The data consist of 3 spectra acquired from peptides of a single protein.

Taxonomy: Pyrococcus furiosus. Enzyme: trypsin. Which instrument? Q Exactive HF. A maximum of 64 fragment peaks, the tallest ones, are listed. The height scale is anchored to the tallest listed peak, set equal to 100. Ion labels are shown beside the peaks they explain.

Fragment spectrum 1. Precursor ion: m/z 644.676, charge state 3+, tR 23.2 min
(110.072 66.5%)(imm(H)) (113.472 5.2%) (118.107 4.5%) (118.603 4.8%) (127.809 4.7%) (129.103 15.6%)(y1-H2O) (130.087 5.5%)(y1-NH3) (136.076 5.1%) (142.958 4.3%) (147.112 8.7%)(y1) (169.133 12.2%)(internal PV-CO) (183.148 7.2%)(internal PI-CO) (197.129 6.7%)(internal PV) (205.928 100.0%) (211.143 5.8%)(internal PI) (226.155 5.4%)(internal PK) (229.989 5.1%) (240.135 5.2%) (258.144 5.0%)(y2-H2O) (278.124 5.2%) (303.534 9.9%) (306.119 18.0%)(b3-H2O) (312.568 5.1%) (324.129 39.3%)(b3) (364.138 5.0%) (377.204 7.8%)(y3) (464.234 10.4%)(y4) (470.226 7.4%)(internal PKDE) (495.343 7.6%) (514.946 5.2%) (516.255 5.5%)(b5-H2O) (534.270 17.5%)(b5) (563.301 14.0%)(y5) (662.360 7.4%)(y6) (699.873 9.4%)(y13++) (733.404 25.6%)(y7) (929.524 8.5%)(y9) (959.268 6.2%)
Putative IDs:
* EGHPIPKDEPVAVVSTEK (confidence 0.99)

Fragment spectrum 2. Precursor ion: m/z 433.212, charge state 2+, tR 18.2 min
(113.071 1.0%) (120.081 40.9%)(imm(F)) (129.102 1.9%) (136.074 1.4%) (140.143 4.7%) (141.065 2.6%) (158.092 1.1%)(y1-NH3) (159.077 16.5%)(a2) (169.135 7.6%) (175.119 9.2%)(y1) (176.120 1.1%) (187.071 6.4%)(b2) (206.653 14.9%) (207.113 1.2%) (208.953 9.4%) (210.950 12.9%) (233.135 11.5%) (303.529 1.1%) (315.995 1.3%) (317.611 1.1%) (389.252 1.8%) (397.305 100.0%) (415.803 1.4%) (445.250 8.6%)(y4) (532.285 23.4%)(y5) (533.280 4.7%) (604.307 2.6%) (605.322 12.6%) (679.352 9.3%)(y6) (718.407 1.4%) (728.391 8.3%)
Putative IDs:
* DAFSGNVR (confidence 0.99)

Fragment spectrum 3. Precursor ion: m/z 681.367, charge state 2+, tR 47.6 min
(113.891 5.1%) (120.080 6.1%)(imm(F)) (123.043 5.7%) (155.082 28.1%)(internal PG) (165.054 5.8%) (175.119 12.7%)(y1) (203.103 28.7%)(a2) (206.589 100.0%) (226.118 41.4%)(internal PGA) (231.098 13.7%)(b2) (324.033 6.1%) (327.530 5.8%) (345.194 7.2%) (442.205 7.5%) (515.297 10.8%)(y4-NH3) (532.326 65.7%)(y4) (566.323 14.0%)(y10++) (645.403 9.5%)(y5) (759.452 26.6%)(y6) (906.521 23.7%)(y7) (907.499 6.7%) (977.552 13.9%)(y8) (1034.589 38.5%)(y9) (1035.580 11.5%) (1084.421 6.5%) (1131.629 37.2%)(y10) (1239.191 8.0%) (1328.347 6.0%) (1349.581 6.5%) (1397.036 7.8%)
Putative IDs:
* TEPGAFNLPIFR (confidence 0.99)

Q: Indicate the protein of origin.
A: Fructose-1,6-bisphosphate aldolase/phosphatase (fbp, Q8U359).

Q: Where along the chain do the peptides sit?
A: DAFSGNVR (103-110), TEPGAFNLPIFR (137-148), EGHPIPKDEPVAVVSTEK (212-229).

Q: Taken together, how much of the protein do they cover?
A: Covered residues: 38/375 (10%).